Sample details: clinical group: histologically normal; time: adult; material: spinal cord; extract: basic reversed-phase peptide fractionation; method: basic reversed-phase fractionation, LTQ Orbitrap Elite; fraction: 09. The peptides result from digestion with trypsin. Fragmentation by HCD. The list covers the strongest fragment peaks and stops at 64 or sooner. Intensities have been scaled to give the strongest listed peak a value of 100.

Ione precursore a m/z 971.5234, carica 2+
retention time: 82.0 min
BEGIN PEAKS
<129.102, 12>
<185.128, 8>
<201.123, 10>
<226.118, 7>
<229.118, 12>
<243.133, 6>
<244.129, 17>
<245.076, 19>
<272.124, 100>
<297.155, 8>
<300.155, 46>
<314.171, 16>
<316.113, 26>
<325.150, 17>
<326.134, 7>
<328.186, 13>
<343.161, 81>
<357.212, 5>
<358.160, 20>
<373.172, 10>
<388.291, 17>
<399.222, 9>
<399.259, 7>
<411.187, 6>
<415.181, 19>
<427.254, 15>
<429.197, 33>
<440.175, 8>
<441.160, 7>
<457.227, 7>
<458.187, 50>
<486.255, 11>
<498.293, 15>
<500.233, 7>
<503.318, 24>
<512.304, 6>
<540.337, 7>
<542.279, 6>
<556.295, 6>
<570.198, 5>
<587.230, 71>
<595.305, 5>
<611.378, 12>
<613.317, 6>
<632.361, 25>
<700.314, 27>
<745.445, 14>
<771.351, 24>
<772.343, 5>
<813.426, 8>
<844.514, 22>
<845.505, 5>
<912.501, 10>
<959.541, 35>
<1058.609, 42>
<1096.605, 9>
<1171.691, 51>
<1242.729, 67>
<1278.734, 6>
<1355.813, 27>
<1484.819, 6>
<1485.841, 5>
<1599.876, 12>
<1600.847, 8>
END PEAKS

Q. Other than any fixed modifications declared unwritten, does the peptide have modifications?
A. Yes. On the peptide: carbamylation on the N-terminus.

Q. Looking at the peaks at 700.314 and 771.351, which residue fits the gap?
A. The distance between the peaks is 71.037, which fits the residue mass of alanine (A), 71.037.

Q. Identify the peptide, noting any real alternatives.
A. [Carbamyl]-DLADELALVDVIEDKLK 0.99

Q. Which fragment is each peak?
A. 129.102 is y1-18 | 185.128 is internal LA | 243.133 is internal EL | 244.129 is a2 | 245.076 is internal DE | 272.124 is b2 | 300.155 is internal LAD | 314.171 is internal ELA | 316.113 is internal ADE | 325.150 is b3-18 | 328.186 is internal LVD | 343.161 is b3 | 357.212 is internal DKL | 358.160 is internal DEL | 373.172 is internal EDK | 388.291 is y3 | 399.222 is internal ALVD | 427.254 is internal ELAL | 429.197 is internal LADE | 440.175 is b4-18 | 457.227 is internal DVIE | 458.187 is b4 | 486.255 is internal IEDK | 503.318 is y4 | 587.230 is b5 | 632.361 is y5 | 700.314 is b6 | 745.445 is y6 | 771.351 is b7 | 844.514 is y7 | 959.541 is y8 | 1058.609 is y9 | 1171.691 is y10 | 1242.729 is y11 | 1355.813 is y12 | 1599.876 is y14